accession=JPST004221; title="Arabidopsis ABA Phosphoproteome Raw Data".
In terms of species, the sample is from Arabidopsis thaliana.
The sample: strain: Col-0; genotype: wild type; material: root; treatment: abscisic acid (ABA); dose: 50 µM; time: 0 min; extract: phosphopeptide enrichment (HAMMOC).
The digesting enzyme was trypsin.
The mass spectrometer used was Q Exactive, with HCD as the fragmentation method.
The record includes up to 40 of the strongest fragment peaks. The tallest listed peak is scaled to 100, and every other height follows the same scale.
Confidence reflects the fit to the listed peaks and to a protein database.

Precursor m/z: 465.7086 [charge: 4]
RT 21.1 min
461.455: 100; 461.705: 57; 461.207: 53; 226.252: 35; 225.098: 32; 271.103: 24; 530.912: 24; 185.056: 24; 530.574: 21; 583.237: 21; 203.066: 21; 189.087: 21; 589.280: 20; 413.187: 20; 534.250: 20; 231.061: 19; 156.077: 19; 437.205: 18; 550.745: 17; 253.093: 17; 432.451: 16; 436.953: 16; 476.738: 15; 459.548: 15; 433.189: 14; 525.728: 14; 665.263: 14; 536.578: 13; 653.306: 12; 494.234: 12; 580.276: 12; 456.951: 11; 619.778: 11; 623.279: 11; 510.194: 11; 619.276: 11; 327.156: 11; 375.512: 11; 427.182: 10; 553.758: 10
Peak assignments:
271.103	y2
665.263	y5
550.745	y9++
619.276	y10++
413.187	y10+++
536.578	y14+++
436.953	y15++++
253.093	b2
510.194	b5
623.279	b6
494.234	b9++
375.512	b10+++
530.574	b14+++
553.758	b10-H2O++
589.280	b11-H2O++
225.098	a2
461.207	p-H2O++++
461.455	p-NH3++++
437.205	y15++++ isotope
461.705	p-NH3++++ isotope
530.912	b14+++ isotope
619.778	y10++ isotope
Top hit: N(deam)HEGALHLNHAEQHHD (0.98)
Formula: C77H110N28O27 | Calculated mass: 1858.8095 Da | Mass error: -2.3 ppm | Explained intensity: 63% | Backbone bonds with an ion: 9 of 15 | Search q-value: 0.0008 | Neutral mass: 1858.805 Da